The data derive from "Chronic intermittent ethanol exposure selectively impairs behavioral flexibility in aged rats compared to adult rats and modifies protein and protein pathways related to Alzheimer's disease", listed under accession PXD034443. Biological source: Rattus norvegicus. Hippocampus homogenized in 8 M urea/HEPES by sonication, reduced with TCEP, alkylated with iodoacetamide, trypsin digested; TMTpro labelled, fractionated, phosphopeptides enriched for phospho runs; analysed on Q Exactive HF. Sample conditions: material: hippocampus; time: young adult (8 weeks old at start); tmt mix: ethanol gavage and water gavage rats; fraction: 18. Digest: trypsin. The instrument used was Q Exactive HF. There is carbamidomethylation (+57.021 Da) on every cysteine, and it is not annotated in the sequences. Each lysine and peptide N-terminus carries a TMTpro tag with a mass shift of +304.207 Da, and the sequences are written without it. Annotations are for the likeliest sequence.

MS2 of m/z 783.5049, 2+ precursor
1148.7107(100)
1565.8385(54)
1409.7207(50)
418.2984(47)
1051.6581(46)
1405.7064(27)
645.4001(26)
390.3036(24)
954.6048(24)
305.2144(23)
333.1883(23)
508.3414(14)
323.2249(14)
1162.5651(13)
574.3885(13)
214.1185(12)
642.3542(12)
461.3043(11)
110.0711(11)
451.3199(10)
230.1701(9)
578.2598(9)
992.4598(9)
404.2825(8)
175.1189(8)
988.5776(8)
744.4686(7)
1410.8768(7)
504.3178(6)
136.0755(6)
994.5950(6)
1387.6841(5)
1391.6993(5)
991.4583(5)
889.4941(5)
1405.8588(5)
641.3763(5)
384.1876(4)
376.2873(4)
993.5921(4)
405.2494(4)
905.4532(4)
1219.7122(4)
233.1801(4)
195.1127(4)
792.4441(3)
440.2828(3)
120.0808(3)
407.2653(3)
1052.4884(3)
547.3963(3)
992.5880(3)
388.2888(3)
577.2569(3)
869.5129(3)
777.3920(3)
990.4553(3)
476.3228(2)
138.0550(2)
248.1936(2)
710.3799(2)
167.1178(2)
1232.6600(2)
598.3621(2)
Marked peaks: 110.0711: imm(H), 167.1178: internal-PP-CO, 195.1127: internal-PP, 305.2144: tag ion, 390.3036: a1+, 405.2494: internal-PPPL, 407.2653: internal-PPLV, 418.2984: b1+, 451.3199: y1+, 504.3178: internal-PPPLV, 508.3414: y2+, 641.3763: internal-PPPLVH, 645.4001: y3+, 744.4686: y4+, 954.6048: y6+, 1051.6581: y7+, 1148.7107: y8+
Candidates:
1. IPPPLVHGK, high, 99%
Modified residues: only the fixed ones
Monoisotopic mass: 1564.9950 Da
Explained intensity: 47%
Cleavages seen: 7 of 8
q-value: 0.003
Source protein: Creatine kinase U-type, mitochondrial (Ckmt1, P25809)
Protein positions: 409-417
Species: Rattus norvegicus